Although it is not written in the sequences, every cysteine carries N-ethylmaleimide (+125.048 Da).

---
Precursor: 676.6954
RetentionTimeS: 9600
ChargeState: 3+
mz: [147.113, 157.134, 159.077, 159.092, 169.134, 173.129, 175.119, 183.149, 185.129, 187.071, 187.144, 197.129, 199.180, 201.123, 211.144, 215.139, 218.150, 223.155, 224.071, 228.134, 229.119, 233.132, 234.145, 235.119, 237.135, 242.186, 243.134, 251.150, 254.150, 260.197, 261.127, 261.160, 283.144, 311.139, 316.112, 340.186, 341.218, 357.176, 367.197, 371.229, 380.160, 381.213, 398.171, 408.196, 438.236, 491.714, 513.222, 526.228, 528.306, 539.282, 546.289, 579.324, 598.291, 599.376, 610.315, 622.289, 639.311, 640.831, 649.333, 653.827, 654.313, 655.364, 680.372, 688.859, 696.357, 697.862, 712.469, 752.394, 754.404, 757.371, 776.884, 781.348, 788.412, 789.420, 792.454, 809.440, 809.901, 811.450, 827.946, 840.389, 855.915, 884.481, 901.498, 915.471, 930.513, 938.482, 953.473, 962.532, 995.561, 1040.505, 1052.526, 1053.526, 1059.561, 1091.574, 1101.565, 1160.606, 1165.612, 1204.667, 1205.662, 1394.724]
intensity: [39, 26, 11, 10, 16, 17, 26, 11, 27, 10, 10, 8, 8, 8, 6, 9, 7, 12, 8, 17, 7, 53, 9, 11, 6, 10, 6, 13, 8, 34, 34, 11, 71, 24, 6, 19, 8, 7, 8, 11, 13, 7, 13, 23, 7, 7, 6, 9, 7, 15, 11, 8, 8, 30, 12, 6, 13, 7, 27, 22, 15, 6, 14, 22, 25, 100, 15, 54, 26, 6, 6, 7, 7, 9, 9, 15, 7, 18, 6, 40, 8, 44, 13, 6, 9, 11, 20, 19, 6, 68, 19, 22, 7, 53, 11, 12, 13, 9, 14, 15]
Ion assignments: 175.119 is y1 +R | 579.324 is y5 | 680.372 is y6 +T | 930.513 is y8 +HL | 1059.561 is y9 +E | 1160.606 is y10 +T | 649.333 is y11++ +H | 1394.724 is y12 +P | 697.862 is y12++ | 754.404 is y13++ +L | 884.481 is y15++ +FI | 261.127 is b2 +M[Oxidation]L | 408.196 is b3 +F | 688.859 is y12-H2O++ | 197.129 is b2-CH4SO | 233.132 is a2 | 655.364 is precursor-CH4SO+++
Proposed peptide: M[Oxidation]LFILPHTEHLTGYALR (very high)
Mods: oxidation on M1 | Formula: C94H146N24O24S | Monoisotopic mass: 2027.0663 Da | Precursor error: -0.9 ppm | Intensity explained: 26% | Measured neutral mass: 2027.064 Da | Order taken from the database: M1-L2, H10-L11, G13-L16

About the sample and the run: organism=Drosophila melanogaster. Digestion was done with trypsin. Acquisition details: instrument Q Exactive Plus, fragmentation HCD.